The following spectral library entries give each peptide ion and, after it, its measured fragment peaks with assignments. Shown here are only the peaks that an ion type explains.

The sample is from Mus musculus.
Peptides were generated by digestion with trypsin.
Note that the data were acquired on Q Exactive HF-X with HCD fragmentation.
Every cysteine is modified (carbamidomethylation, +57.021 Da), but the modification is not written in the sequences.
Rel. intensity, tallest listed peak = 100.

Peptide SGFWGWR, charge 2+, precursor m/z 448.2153
117.07 5 a2
120.08 100 Imm-F
145.06 6 b2
158.09 2 y1-17
159.09 21 Imm-W
175.12 18 y1
244.11 2 WG internal
292.13 4 b3
302.66 2 y4^2
306.16 5 FW-28 internal
334.16 3 FW internal
361.20 3 y2
376.19 4 y5^2
418.22 42 y3
478.21 2 b4
587.28 3 y4-17
604.30 61 y4
751.37 10 y5
808.39 6 y6
Confidence: near certain